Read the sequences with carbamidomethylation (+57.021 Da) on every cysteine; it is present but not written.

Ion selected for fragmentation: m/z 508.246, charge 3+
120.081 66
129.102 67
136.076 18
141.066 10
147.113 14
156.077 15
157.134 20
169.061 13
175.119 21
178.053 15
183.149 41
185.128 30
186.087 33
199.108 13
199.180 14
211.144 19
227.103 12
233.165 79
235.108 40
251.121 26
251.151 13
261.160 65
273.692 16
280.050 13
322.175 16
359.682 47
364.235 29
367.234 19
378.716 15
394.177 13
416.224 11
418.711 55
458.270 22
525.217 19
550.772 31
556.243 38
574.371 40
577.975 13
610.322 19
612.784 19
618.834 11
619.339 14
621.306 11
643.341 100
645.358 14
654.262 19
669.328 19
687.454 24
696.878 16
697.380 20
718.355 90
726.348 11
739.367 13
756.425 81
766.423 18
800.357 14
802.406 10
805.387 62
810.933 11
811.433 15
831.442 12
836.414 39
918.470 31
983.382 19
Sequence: ANLIKEAEEMCSK - 90%
Chemical formula: C62H107N17O23S2 | Calculated mass: 1521.7167 Da | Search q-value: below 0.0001
Labelled peaks: {"147.113": "y1", "394.177": "y3", "525.217": "y4", "654.262": "y5", "983.382": "y8", "556.243": "y9++", "612.784": "y10++", "669.328": "y11++", "726.348": "y12++", "186.087": "b2", "129.102": "y1-H2O", "169.061": "b2-NH3"}
Looks chimeric with: LLHPIIPEQSTFK (3+, m/z 508.29): b3 364.235, b5 574.371, y5 610.322, b6 687.454, y6 739.367, y7 836.414

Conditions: Species sampled: Mus musculus. Conditions of this sample: material: chromatoid body from testis; genotype: Smg6 germ-cell conditional knockout (Ngn3-Cre); extract: DDX4 immunoprecipitation (chromatoid body isolation). Digestion protease: trypsin. Acquired on LTQ Orbitrap Elite with HCD.